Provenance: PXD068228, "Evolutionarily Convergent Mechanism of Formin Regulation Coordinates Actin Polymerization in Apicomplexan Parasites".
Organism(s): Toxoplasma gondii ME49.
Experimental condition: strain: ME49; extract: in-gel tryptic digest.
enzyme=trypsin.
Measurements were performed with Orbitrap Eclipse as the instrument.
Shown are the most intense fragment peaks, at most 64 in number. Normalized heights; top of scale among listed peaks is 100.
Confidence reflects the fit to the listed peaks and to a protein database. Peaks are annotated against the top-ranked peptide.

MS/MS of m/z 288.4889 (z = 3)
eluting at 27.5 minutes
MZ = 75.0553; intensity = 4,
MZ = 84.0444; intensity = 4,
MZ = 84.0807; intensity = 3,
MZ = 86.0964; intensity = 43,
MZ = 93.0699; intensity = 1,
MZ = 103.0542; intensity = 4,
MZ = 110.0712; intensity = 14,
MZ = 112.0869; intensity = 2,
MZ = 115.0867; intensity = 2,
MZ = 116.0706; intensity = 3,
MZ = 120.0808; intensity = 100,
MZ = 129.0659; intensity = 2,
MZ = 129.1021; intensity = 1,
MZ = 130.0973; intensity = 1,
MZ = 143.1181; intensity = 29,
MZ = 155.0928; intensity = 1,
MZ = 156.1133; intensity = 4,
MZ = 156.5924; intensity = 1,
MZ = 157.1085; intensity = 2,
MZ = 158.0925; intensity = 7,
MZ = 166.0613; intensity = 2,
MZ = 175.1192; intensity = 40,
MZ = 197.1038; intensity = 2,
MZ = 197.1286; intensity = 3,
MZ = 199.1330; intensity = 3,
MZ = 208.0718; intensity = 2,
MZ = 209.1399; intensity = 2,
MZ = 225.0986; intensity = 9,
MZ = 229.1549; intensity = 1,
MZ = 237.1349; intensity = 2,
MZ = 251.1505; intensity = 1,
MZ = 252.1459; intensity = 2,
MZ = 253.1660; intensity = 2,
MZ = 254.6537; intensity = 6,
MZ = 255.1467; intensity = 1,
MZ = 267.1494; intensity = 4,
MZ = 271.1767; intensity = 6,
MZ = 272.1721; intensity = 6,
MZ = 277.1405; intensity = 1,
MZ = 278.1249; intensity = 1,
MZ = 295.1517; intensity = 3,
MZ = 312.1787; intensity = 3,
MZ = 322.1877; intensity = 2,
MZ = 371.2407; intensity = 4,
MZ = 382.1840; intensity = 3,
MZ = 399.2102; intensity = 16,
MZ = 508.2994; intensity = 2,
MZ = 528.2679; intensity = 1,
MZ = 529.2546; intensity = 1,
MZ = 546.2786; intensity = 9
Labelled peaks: 175.1192 -> y1, 312.1787 -> y2, 156.5924 -> y2^2, 399.2102 -> y3, 546.2786 -> y4, 157.1085 -> y1-H2O, 158.0925 -> y1-NH3, 295.1517 -> y2-NH3, 382.1840 -> y3-NH3, 528.2679 -> y4-H2O, 529.2546 -> y4-NH3, 143.1181 -> a2, 197.1038 -> internal-SH-CO, 225.0986 -> internal-SH, 86.0964 -> immonium L/I, 110.0712 -> immonium H, 112.0869 -> immonium R-NH3, 120.0808 -> immonium F
Suggested sequence: GIFFSHR [very high, 99%]
Chemical formula: C41H58N12O9
Calculated mass: 862.4450 Da
Error: -0.1 ppm
Cleavages seen: 4 of 6
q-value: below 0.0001
Source protein: Tryptophan--tRNA ligase, cytoplasmic (TGME49_288360, A0A125YPR4)
Location: 333-339
Protein's organism: Toxoplasma gondii
Neutral mass: 862.445 Da
Order not shown by the fragments: G1-F3